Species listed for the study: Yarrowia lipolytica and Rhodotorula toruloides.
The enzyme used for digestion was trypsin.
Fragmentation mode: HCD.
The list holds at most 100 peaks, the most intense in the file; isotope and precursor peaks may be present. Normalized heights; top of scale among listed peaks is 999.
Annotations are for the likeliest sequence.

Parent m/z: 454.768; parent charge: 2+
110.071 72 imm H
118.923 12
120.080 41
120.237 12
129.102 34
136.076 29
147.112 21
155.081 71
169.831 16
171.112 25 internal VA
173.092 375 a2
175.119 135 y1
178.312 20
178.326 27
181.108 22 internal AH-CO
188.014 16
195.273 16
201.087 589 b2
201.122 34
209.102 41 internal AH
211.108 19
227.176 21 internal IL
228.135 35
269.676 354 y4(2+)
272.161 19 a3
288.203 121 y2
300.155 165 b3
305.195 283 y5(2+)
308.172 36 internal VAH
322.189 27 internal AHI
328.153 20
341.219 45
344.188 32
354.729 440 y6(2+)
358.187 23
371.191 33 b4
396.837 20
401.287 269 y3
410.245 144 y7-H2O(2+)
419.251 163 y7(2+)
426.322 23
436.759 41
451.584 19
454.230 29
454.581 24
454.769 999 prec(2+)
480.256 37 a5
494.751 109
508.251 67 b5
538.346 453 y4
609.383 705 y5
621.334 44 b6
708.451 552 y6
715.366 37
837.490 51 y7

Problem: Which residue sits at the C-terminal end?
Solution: Residue: arginine (R).

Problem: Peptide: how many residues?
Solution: Residues: 8.

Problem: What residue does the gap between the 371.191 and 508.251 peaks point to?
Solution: The gap is 137.060, which matches histidine (H), residue mass 137.059.

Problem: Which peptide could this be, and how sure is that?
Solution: AEVAHILR (confidence 99%)

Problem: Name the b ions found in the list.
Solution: b2, b3, b4, b5 and b6.

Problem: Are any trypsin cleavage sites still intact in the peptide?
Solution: Missed sites: 0.